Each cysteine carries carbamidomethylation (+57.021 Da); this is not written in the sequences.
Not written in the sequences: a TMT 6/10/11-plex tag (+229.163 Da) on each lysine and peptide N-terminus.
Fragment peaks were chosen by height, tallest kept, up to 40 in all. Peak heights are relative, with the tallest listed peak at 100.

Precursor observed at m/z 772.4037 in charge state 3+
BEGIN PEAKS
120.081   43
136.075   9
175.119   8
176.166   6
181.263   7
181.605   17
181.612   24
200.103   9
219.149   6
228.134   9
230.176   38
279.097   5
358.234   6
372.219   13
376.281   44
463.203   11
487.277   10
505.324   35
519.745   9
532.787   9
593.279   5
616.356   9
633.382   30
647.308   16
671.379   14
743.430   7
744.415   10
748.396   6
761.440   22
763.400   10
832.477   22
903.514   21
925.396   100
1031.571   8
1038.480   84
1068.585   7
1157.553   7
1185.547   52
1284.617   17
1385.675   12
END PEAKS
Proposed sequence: QECYDLFVQAAQQEK [99%]
Modifications: only the fixed ones
Elemental formula: C96[13C]8H161N23[15N]2O32S
Theoretical neutral mass: 2314.1669 Da
Bond coverage: 13 of 14
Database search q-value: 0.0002
Source protein: Ribonucleoside-diphosphate reductase 1 subunit beta (nrdB, P69925)
Residues whose order the peaks leave open: Y4-D5
Peak assignments:
BEGIN PEAKS
120.081   43 "immonium F"
136.075   9 "immonium Y"
175.119   8 "unassigned"
176.166   6 "unassigned"
181.263   7 "unassigned"
181.605   17 "unassigned"
181.612   24 "unassigned"
200.103   9 "internal QA"
219.149   6 "unassigned"
228.134   9 "internal VQ"
230.176   38 "unassigned"
279.097   5 "internal YD"
358.234   6 "b(1)"
372.219   13 "y(4)-H2O++"
376.281   44 "y(1)"
463.203   11 "unassigned"
487.277   10 "b(2)"
505.324   35 "y(2)"
519.745   9 "unassigned"
532.787   9 "unassigned"
593.279   5 "unassigned"
616.356   9 "y(3)-NH3"
633.382   30 "y(3)"
647.308   16 "b(3)"
671.379   14 "unassigned"
743.430   7 "y(4)-H2O"
744.415   10 "y(4)-NH3"
748.396   6 "unassigned"
761.440   22 "y(4)"
763.400   10 "unassigned"
832.477   22 "y(5)"
903.514   21 "y(6)"
925.396   100 "b(5)"
1031.571   8 "y(7)"
1038.480   84 "b(6)"
1068.585   7 "unassigned"
1157.553   7 "a(7)"
1185.547   52 "b(7)"
1284.617   17 "b(8)"
1385.675   12 "unassigned"
END PEAKS

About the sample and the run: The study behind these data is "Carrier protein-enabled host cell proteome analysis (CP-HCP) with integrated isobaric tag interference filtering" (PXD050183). Taxonomy: Escherichia coli. Experimental condition: strain: DH5-alpha; material: cell lysate digest; medium: LB broth. The digest was prepared with trypsin. Tandem mass spectra were obtained on Orbitrap Fusion by means of HCD fragmentation.